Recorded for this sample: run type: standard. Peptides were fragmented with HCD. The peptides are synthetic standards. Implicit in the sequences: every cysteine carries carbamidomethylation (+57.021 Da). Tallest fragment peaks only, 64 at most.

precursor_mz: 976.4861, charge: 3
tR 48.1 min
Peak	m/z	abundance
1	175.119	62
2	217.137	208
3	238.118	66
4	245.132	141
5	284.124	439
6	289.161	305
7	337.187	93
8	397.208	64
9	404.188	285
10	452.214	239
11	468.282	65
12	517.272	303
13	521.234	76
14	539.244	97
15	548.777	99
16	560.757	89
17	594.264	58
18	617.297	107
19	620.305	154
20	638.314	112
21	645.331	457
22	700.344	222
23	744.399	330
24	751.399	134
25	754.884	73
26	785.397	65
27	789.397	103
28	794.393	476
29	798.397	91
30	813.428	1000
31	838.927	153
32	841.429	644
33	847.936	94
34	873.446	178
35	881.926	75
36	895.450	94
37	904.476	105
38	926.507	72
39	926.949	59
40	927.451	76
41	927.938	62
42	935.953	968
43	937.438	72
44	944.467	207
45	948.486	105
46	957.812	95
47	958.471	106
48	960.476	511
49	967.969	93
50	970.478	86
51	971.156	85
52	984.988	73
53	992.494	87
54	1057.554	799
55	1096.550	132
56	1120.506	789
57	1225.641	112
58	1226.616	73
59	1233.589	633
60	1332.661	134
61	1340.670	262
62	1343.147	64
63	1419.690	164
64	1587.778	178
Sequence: MLPKNCSLLPADPASVLCSEVQLDNR (confidence 99%)
Modified residues: only the fixed ones | Chemical formula: C123H207N35O41S3 | Error: +0.5 ppm | Cleavages seen: 17 of 25 | Observed mass: 2926.436 Da
Fragment ions: 175.12 y1; 217.14 a2; 245.13 b2; 284.12 PAD internal; 289.16 y2; 397.21 LPAD internal; 404.19 y3; 452.21 PADPA internal; 468.28 PASVL internal; 517.27 y4; 539.24 PADPAS internal; 560.76 y9(2+); 617.30 y10(2+); 645.33 y5; 700.34 PKNCSL internal; 744.40 y6; 754.88 b14(2+); 789.40 b15-18(2+); 794.39 y14(2+); 798.40 b15(2+); 838.93 b16-18(2+); 847.94 b16(2+); 873.45 y7; 904.48 b17(2+); 926.95 y17-18(2+); 927.45 b8-17; 935.95 y17(2+); 944.47 b8; 960.48 y8; 970.48 p-18(3+); 992.49 y18(2+); 1057.55 b9; 1120.51 y9; 1225.64 b11; 1233.59 y10; 1332.66 y11; 1340.67 b12; 1419.69 y12; 1587.78 y14